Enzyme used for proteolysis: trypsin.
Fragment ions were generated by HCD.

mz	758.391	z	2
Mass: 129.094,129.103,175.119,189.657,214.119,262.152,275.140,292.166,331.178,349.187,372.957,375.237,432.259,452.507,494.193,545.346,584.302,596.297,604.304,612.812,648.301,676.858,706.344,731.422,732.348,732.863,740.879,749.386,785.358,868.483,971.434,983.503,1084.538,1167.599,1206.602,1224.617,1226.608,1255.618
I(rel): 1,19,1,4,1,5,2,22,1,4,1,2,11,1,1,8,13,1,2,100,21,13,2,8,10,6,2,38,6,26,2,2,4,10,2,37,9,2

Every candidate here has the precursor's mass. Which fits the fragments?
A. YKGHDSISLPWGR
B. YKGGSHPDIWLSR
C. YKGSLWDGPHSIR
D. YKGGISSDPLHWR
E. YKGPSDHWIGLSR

Option: E; peptide: YKGPSDHWIGLSR. The number of matched b and y ions is 8 for A, 10 for B, 9 for C, 8 for D and 18 for E.

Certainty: 99%
Peak labels: y1 (175.119), y2 (262.152), y3 (375.237), y4 (432.259), y5 (545.346), y6 (731.422), y7 (868.483), y8 (983.503), y10 (1167.599), y10 2+ (584.302), y11 (1224.617), y11 2+ (612.812), y12 2+ (676.858), b2 (292.166), b3 (349.187), b6 (648.301), b7 (785.358), b8 (971.434), y11-H2O (1206.602), y11-NH3 2+ (604.304), b2-NH3 (275.140), b3-H2O (331.178), precursor-H2O 2+ (749.386)